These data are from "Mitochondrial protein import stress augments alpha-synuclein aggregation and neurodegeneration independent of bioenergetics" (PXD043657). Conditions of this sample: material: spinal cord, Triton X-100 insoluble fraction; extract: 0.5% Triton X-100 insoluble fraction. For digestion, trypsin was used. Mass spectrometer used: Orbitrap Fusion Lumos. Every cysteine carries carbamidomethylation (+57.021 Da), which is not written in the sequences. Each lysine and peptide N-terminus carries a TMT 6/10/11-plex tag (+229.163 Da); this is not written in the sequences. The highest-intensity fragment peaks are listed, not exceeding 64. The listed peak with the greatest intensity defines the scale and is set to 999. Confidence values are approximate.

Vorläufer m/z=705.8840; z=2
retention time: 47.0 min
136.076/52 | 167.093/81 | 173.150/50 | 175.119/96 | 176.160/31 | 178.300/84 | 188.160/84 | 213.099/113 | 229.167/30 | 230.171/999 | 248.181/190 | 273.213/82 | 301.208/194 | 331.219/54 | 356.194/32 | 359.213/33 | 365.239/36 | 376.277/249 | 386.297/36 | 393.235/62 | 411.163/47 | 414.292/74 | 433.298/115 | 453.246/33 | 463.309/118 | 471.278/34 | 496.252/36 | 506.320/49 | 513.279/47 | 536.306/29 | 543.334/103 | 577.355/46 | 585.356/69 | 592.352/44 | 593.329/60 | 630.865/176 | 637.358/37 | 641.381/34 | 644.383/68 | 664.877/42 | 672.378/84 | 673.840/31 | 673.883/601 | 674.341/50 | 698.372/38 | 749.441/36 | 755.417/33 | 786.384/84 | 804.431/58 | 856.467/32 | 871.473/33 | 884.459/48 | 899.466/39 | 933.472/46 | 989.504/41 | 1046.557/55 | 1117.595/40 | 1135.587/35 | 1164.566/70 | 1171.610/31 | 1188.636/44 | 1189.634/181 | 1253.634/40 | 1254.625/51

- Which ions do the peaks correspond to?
  376.277 y1 +K
463.309 y2 +S
592.352 y3 +E
301.208 b1 +A
414.292 b2 +L
543.334 b3 +E
672.378 b4 +E
804.431 y5-CH4SO
933.472 y6-CH4SO
1046.557 y7-CH4SO
755.417 b5-CH4SO
884.459 b6-CH4SO
273.213 a1
386.297 a2
644.383 a4
673.883 prec-CH4SO++
230.171 whole tag

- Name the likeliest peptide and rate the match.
  ALEEM[Oxidation]ESK - 99%

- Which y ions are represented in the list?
  y1, y2 and y3.

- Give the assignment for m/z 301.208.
  m/z: 301.208 | Ion: b1 | Description: the first residue (A), charge 1+

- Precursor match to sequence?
  Expected m/z 705.8812; deviation +4.0 ppm.

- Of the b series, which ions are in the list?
  b1, b2, b3 and b4.